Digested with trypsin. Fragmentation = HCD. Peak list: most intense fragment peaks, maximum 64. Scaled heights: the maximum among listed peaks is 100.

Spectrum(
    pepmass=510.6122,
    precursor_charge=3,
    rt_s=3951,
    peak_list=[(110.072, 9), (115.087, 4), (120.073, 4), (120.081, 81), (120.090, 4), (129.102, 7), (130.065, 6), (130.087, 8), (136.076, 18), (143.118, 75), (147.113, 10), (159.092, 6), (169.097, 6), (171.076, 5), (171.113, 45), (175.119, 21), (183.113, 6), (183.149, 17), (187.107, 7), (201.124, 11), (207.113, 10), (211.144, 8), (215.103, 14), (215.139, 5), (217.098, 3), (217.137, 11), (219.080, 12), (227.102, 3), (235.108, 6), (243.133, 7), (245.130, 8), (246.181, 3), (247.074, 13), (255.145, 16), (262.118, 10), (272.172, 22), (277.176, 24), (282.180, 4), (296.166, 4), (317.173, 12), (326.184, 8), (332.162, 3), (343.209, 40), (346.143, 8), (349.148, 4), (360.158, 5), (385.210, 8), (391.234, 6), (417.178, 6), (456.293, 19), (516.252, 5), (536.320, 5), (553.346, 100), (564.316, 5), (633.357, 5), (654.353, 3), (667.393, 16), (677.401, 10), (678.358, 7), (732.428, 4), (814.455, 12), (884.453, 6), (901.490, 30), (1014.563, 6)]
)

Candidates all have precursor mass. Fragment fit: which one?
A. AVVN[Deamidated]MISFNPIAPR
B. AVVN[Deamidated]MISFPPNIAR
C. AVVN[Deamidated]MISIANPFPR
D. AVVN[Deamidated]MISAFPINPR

Choice A (AVVN[Deamidated]MISFNPIAPR).

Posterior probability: 98%
Peak assignments:
mz,ion
553.346,y5
120.081,immonium F
143.118,a2
171.113,b2
343.209,y3
901.490,y8
277.176,y5++
272.172,y2
175.119,y1
456.293,y4
183.149,internal PI-CO
255.145,y2-NH3
667.393,y6
215.103,internal VN[Deamidated]
247.074,internal N[Deamidated]M
814.455,y7
219.080,internal N[Deamidated]M-CO
217.137,internal MI-CO
201.124,internal IS
207.113,internal SF-CO
262.118,internal FN
211.144,internal PI
326.184,y3-NH3
346.143,internal VN[Deamidated]M
385.210,b4
245.130,internal MI
187.107,internal VN[Deamidated]-CO
235.108,internal SF
183.113,internal IS-H2O
169.097,internal AP
536.320,y5-NH3
516.252,b5
360.158,internal N[Deamidated]MI
282.180,internal PIA
349.148,internal SFN
217.098,internal SF-H2O
332.162,internal MIS